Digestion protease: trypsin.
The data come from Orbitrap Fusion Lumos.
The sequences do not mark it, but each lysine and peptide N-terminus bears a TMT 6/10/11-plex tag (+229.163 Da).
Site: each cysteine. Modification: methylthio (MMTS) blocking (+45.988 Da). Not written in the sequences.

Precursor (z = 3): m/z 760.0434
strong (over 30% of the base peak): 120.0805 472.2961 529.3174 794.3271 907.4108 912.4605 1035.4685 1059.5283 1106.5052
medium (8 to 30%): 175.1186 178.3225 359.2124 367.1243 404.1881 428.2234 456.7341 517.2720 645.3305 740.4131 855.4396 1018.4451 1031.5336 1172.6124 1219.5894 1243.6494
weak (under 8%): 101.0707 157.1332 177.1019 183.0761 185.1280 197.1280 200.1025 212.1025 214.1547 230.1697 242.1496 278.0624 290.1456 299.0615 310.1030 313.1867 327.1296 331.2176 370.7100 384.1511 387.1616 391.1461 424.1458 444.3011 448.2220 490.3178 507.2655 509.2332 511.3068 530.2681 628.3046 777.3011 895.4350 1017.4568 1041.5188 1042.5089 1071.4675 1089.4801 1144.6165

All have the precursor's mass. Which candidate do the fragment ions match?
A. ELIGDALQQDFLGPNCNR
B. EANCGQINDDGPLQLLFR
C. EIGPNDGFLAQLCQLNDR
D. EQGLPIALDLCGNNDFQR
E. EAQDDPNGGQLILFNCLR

Candidate C: EIGPNDGFLAQLCQLNDR.

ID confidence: 99%
Assigned peaks: y1 = 175.12; y2 = 290.15; y3 = 404.19; y4 = 517.27; y5 = 645.33; y6 = 794.33; y7 = 907.41; y8 = 1035.47; y9 = 1106.51; y10 = 1219.59; b1 = 359.21; b2 = 472.30; b3 = 529.32; b5 = 740.41; b6 = 855.44; b7 = 912.46; b8 = 1059.53; b9 = 1172.61; b10 = 1243.65; y3-NH3 = 387.16; y5-NH3 = 628.30; y6-NH3 = 777.30; y8-H2O = 1017.46; y8-NH3 = 1018.45; y8-H2O 2+ = 509.23; y9-NH3 = 1089.48; b3-H2O = 511.31; b7-NH3 = 895.44; b8-H2O = 1041.52; b8-NH3 = 1042.51; a1 = 331.22; a2 = 444.30; a8 = 1031.53; a9 = 1144.62; int LA-CO = 157.13; int LA = 185.13; int AQ = 200.10; int PN = 212.10; int QL-CO = 214.15; int QL = 242.15; int CQ = 278.06; int LAQ = 313.19; int PND = 327.13; int GPND = 384.15; int QLC = 391.15; imm Q = 101.07; imm F = 120.08; intact tag = 230.17